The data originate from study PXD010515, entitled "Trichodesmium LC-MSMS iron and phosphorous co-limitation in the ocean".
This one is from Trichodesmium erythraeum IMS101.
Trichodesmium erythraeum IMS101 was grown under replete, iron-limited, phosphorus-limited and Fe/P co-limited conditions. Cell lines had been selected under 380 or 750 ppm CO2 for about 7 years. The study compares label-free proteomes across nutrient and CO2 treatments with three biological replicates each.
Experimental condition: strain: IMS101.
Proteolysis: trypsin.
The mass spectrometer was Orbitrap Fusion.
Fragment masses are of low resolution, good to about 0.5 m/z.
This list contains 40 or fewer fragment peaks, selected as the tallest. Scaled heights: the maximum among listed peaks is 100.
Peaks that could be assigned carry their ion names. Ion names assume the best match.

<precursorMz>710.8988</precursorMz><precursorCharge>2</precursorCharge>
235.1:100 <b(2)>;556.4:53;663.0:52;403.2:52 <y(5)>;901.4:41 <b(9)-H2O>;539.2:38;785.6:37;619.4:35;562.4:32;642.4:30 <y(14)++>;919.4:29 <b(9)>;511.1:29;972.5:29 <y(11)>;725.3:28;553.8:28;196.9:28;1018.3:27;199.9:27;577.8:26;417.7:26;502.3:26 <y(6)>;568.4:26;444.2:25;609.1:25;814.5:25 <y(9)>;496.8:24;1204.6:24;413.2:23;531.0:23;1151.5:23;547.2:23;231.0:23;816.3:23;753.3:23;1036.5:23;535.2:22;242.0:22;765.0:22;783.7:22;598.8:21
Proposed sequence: HPTIGTNVVVGAGAK
Est. probability: 90%
PTMs: none | Molecular formula: C62H105N19O19 | Calculated mass: 1419.7834 Da | Matched intensity: 27% | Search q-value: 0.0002 | Protein match: Serine acetyltransferase (Tery_4132, Q10X84) | Taxon: Trichodesmium erythraeum | Residues the ladder does not order: T3-I4, G5-T6, N7-V9, G11-K15